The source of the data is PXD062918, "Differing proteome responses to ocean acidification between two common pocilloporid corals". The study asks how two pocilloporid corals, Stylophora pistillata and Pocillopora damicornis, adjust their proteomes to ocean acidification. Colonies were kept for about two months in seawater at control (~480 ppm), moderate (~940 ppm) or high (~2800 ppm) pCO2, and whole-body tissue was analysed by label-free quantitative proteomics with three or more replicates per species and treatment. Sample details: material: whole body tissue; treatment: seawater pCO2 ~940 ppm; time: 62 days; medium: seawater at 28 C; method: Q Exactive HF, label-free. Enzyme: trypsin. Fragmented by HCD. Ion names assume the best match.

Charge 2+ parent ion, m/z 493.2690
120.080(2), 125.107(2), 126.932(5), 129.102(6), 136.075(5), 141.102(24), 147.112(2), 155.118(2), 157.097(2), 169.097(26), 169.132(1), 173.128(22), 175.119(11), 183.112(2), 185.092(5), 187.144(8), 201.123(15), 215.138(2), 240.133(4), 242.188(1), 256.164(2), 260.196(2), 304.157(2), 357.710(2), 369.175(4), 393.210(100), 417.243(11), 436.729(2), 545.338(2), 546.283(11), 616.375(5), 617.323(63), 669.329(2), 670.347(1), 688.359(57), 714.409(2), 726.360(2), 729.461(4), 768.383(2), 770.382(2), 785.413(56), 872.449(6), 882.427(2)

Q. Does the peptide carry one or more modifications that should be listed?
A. None to report.

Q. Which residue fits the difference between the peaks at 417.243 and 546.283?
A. The difference is 129.040, which corresponds to glutamate (E), residue mass 129.043.

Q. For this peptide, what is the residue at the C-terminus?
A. R, arginine.

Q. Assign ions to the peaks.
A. y1+ 175.119; y2+ 304.157; y3+ 417.243; y4+ 546.283; y5+ 617.323; y6+ 688.359; y7+ 785.413; y7++ 393.210; y8+ 872.449; y8++ 436.729; b2+ 201.123; y6-H2O+ 670.347; y7-NH3+ 768.383; b2-H2O+ 183.112; a2+ 173.128; int PA-CO 141.102; int SP-CO 157.097; int PA 169.097; int SP 185.092; int PAA 240.133; int PAAE 369.175

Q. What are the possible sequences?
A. LSPAAEIER (99%)
Probably mixed in: AAILALKER (2+), giving b3+ 256.164; y4+ 545.338; y5+ 616.375; y6+ 729.461